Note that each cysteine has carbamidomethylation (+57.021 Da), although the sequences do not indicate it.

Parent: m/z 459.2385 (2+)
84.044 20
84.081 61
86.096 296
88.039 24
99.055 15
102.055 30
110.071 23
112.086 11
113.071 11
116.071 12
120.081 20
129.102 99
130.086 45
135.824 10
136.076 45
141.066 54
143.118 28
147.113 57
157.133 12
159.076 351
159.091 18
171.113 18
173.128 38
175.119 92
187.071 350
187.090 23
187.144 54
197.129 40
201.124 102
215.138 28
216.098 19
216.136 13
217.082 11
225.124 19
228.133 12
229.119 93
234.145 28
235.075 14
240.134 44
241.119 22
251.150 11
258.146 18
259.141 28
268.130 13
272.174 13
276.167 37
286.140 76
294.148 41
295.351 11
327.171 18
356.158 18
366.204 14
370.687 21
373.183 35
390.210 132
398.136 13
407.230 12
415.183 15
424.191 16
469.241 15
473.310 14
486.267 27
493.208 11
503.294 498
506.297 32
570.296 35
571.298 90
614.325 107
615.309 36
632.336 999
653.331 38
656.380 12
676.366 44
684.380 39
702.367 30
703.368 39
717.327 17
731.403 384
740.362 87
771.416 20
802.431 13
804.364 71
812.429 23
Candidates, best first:
1. DAVELNTR (0.99)
Mods: none | Formula: C37H64N12O15 | Cleavages seen: 6 of 7 | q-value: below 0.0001 | Protein match: C2H2-type domain-containing protein (TGME49_293630, A0A125YPX6) | Species: Toxoplasma gondii | Stretches of unproven order: D1-A2
Peak assignments:
m/z 84.04: imm(E-H2O)
m/z 86.10: imm(L/I)
m/z 88.04: a1
m/z 102.06: imm(E)
m/z 112.09: imm(R-NH3)
m/z 143.12: internal AV-CO
m/z 159.08: a2
m/z 171.11: internal AV
m/z 175.12: y1
m/z 187.07: b2
m/z 201.12: internal VE-CO
m/z 216.10: internal NT
m/z 228.13: internal LN
m/z 229.12: internal VE
m/z 258.15: a3
m/z 259.14: y2-NH3
m/z 268.13: b3-H2O
m/z 276.17: y2
m/z 286.14: b3
m/z 366.20: y6^2
m/z 373.18: y3-NH3
m/z 390.21: y3
m/z 415.18: b4
m/z 486.27: y4-NH3
m/z 503.29: y4
m/z 614.33: y5-H2O
m/z 615.31: y5-NH3
m/z 632.34: y5
m/z 731.40: y6

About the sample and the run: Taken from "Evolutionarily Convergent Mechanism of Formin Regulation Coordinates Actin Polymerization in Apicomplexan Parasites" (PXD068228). The sample is from Toxoplasma gondii ME49. Sample conditions: strain: ME49; extract: in-gel tryptic digest. Peptides were generated by digestion with trypsin. Analysis was carried out on Orbitrap Eclipse.